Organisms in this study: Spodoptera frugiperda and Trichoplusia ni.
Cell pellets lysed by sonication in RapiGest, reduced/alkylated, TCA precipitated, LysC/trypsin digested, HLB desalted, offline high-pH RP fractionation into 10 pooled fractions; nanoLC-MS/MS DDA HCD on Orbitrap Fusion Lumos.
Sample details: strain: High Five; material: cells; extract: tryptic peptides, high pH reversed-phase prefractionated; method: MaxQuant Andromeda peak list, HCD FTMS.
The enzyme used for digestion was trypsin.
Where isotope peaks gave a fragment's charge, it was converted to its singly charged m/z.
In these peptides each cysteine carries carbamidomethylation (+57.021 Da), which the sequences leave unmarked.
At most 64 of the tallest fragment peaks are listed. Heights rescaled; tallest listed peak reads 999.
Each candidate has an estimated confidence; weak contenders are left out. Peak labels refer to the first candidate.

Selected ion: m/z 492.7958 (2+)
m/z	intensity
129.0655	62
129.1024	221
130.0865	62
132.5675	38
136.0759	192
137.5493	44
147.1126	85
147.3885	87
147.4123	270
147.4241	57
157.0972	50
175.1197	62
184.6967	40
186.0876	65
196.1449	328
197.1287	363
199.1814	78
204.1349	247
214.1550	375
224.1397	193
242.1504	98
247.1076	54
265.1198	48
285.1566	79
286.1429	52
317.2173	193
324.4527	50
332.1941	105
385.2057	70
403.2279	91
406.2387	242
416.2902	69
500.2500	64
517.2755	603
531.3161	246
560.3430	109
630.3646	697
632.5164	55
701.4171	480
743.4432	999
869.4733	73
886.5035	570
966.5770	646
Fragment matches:
147.11 y1 +K
332.19 y3 +GQ
403.23 y4 +A
517.28 y5 +N
630.36 y6 +L
743.44 y7 +L
242.15 b2 +QI
129.10 y1-H2O
130.09 y1-NH3
500.25 y5-NH3
224.14 b2-H2O
214.16 a2
First choice: QILLNAGQK
Estimated confidence: 0.98
Other candidates: none in contention
Chemical formula: C43H77N13O13
Theoretical neutral mass: 983.5764 Da
Error: +0.7 ppm
Share of listed intensity explained: 42%
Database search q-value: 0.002
Order taken from the database: Q1-I2, G7-Q8